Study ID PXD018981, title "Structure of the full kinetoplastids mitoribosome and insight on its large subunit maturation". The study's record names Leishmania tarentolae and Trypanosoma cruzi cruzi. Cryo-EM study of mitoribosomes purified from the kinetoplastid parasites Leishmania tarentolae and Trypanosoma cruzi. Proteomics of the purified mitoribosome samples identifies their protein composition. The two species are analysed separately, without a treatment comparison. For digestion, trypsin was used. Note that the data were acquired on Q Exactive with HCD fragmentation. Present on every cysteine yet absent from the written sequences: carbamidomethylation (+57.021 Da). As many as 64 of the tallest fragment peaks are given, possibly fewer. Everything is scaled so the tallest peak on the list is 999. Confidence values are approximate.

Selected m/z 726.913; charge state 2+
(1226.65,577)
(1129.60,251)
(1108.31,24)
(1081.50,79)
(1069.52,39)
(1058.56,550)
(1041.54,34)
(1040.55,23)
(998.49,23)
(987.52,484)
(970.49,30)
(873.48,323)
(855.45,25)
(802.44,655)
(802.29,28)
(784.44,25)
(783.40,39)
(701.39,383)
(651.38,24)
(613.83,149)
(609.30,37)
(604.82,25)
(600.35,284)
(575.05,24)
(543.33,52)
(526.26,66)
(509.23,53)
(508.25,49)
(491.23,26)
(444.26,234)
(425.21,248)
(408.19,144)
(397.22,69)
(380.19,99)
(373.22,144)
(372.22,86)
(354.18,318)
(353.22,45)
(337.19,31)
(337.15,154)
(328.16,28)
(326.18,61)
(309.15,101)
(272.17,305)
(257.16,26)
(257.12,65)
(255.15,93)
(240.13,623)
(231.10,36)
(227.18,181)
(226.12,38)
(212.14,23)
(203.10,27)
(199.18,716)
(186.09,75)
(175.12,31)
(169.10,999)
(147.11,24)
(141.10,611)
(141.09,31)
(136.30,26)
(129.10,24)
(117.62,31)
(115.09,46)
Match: LIPAANATTGVATPR, probability 99%
PTMs: none | Elemental formula: C63H109N19O20 | Matched intensity: 85% | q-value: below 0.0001 | From protein: Uncharacterized protein (LtaPh_0304900, A0A640KCT2) | Location: 1758-1772 | Organism: Leishmania tarentolae | Residues whose order the peaks leave open: none
Annotation: internal-PA-CO = 141.10, internal-PA = 169.10, y1 = 175.12, internal-AN = 186.09, a2 = 199.18, internal-TT = 203.10, b2 = 227.18, internal-PAA = 240.13, y2-NH3 = 255.15, internal-AAN = 257.12, y2 = 272.17, internal-AANA = 328.16, internal-IPAA = 353.22, internal-PAAN = 354.18, y3 = 373.22, internal-PAANA = 425.21, y4 = 444.26, internal-PAANAT = 526.26, y5 = 543.33, y6 = 600.35, y13(2+) = 613.83, b7 = 651.38, y7 = 701.39, y8 = 802.44, y9 = 873.48, y10-NH3 = 970.49, y10 = 987.52, y11-H2O = 1040.55, y11-NH3 = 1041.54, y11 = 1058.56, y12 = 1129.60, y13 = 1226.65